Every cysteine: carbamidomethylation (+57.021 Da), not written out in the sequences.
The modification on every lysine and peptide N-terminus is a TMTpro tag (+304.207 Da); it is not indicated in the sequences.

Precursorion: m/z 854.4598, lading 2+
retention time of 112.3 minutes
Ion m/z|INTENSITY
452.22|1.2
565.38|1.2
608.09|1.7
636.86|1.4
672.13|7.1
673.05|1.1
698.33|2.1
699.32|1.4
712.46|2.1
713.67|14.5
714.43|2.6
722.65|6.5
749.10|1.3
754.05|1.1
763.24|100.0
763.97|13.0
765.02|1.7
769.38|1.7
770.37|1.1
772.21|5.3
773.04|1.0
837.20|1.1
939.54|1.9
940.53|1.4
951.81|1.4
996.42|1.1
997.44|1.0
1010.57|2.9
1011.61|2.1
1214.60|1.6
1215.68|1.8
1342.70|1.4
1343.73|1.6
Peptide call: FLFGGLAGM(+15.99)GATVF (fairly high)
Mods: oxidation on M9; Mass error: +1.4 ppm; Explained intensity: 7%; Cleavages seen: 4 of 13; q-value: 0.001; Organism: Homo sapiens; Neutral mass: 1706.905 Da; Peptide ends: one end was not made by the enzyme
Matched peaks: {"698.33": "y7", "712.46": "b3", "1010.57": "b7", "1011.61": "b7 isotope", "1214.60": "b9", "1342.70": "b11"}

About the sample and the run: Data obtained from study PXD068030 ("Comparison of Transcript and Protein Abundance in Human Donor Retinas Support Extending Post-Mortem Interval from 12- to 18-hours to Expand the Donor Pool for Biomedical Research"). The biological material was derived from Homo sapiens. Sample details: material: retina (macular punch inferior to fovea); mixed in multiplex: post-mortem interval 12 h and 18 h, 7 donors; fraction: high pH fraction 35% acetonitrile. The sample was digested using trypsin. Instrument used: Orbitrap Eclipse. Fragmentation used: CID. Fragments were measured at unit resolution, so match them within 0.5 m/z.